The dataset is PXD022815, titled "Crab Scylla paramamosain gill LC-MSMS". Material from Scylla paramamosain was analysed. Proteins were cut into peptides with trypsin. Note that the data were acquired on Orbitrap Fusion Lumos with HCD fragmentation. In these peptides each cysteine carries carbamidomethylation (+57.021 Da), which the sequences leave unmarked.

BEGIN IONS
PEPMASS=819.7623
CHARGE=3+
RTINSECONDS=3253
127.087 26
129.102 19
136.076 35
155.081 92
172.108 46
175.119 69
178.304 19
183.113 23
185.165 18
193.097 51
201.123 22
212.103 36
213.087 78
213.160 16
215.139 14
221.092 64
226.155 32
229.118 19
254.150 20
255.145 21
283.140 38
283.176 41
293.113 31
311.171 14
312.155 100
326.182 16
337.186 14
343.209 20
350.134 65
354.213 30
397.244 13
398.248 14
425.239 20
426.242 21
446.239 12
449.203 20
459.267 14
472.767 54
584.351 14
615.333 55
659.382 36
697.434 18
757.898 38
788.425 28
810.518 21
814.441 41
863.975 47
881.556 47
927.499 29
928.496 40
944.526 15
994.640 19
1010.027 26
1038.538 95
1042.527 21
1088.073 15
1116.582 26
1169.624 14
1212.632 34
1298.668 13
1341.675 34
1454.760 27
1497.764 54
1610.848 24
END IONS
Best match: AGPGVGYEVIGVEGLDRESLGNLR (0.99)
Modifications: none; Molecular formula: C106H173N31O36; Theoretical neutral mass: 2456.2660 Da; Precursor error: -0.4 ppm; Bonds covered: 14 of 23; Protein: Uncharacterized protein (O3P69_016774, A0AAW0SZG3); Precursor neutral mass: 2456.265 Da; Stretches of unproven order: A1-P3, G11-E13, G14-D16, S19-L20, G21-L23
Peak assignments:
mz,ion
127.087,internal GP-CO
136.076,immonium Y
155.081,internal GP
175.119,y1
183.113,internal SL-H2O
185.165,internal VI-CO
193.097,internal GY-CO
201.123,internal SL
212.103,internal GPG
213.160,internal VI
221.092,internal GY
229.118,internal EV
254.150,internal PGV
255.145,a4
283.140,b4
293.113,internal YE
311.171,internal GPGV
350.134,internal GYE
449.203,internal VGYE
459.267,y4
472.767,y8(2+)
615.333,y11(2+)
659.382,y6
757.898,y14(2+)
788.425,y7
814.441,y15(2+)
863.975,y16(2+)
927.499,y8-NH3
928.496,y17(2+)
944.526,y8
1010.027,y18(2+)
1038.538,y19(2+)
1042.527,y9-NH3
1088.073,y20(2+)
1116.582,y21(2+)
1212.632,y11-NH3
1341.675,y12-NH3
1497.764,y14-NH3
1610.848,y15-NH3
Likely interfering peptide: IEDGNDIALIQLPAR [z=2] - y3 343.209, y5 584.351, y6 697.434, y7 810.518, y8 881.556, y9 994.640